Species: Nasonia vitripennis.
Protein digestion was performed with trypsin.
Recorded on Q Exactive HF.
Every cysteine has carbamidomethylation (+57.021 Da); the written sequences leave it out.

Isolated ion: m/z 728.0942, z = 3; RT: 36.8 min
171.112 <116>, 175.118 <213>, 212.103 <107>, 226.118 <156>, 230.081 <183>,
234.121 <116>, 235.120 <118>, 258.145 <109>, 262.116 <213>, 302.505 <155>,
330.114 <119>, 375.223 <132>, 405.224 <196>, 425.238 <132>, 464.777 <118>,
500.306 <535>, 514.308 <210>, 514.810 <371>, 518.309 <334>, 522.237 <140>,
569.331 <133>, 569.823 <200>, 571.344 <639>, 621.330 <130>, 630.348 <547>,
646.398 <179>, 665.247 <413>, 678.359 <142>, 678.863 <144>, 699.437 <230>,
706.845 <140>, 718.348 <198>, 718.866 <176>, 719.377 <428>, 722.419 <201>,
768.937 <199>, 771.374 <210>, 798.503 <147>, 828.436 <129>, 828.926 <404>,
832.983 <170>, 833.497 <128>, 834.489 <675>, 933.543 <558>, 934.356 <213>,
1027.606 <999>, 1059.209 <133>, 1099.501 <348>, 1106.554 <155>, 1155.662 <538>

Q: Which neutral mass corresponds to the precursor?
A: 2181.261 Da [(m/z − 1.00728) × 3].

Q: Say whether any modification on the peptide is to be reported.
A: No, none.

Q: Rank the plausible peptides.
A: IGPHLKPNAVQTQVKPVLDK
Certainty: 0.99

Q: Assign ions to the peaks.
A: {"1027.606": "b10", "571.344": "y5", "1155.662": "b11", "500.306": "b5-H2O", "518.309": "b5", "699.437": "y6", "514.308": "b10^2", "722.419": "prec-NH3^3", "569.823": "b11-NH3^2", "768.937": "y14^2", "405.224": "b4", "646.398": "b6", "832.983": "y15^2", "798.503": "y7", "569.331": "b11-H2O^2", "425.238": "int. PVLD", "375.223": "y3", "235.120": "int. PH", "464.777": "b9^2", "171.112": "b2", "212.103": "int. PN"}

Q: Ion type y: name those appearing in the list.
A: y3, y5, y6, y7, y14 and y15.

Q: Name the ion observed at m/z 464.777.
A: The peak at m/z 464.777 is the ion b9^2, which here means the first 9 residues (IGPHLKPNA), charge 2+.